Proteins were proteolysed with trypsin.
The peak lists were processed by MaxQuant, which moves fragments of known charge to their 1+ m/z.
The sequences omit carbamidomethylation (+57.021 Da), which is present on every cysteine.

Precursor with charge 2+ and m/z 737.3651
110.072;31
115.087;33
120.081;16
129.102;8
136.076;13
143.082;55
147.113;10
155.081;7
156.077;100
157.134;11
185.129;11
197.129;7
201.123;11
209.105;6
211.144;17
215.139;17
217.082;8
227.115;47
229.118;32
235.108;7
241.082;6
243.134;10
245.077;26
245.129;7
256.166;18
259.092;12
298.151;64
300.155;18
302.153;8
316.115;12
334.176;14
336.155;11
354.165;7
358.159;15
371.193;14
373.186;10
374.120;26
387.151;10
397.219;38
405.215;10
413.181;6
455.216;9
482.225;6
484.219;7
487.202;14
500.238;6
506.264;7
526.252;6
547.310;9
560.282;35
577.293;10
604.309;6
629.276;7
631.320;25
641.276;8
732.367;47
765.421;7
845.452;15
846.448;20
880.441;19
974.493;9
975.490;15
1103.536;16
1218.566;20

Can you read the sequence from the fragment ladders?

Taking the precursor at m/z 737.3651 with its charge of 2+, we get a neutral mass of 1472.716 Da.

y fragments, read from the C-terminus, starting with one water and one proton (19.018):
y1 156.077: +137.059 = H
y2 227.115: +71.038 = A
y3 298.151: +71.036 = A
y4 397.219: +99.068 = V
y5 560.282: +163.063 = Y
y6 631.320: +71.038 = A
y7 732.367: +101.047 = T
y8 845.452: +113.085 = L/I
y9 974.493: +129.041 = E
y10 1103.536: +129.043 = E
y11 1218.566: +115.030 = D
Between the last y ion and the whole peptide (MH+): 255.16 = a gap, perhaps R + V

Reading the b ions from the N-terminus, with a proton (1.007) as the start:
b2 143.082: +142.075 = possibly A + A
b3 256.166: +113.084 = L/I
b4 371.193: +115.027 = D
b5 500.238: +129.045 = E
b6 629.276: +129.038 = E

Sequence with mass gaps: [gap 142.075]LDEELTAYVAAH. Mass does not tell L from I, so L stands for either.

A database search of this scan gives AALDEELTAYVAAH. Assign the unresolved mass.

Gap 142.075 -> AA (142.074)
Whole peptide: calculated 1472.715 Da, measured 1472.716.

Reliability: confident
Explained peaks: y1 156.08 | y3 298.15 | b2 143.08 | y2 227.12 | y7 732.37 | y4 397.22 | y5 560.28 | a2 115.09 | LD internal 229.12 | imm. H 110.07 | DE internal 245.08 | DEE internal 374.12 | y6 631.32 | y11 1218.57 | b3 256.17 | ALD internal 300.16 | LT internal 215.14 | y10 1103.54 | LDE internal 358.16 | y8 845.45 | b4 371.19 | LDEE internal 487.20 | AYV internal 334.18 | imm. Y 136.08 | EE internal 259.09 | AL-CO internal 157.13 | LD-CO internal 201.12 | TAY internal 336.16 | AL internal 185.13 | AYVA internal 405.22 | EL internal 243.13 | y9 974.49 | DE-CO internal 217.08 | b6 629.28 | LT-H2O internal 197.13 | AY internal 235.11 | y2-H2O 209.11 | EE-H2O internal 241.08 | b5 500.24 | b5-H2O 482.23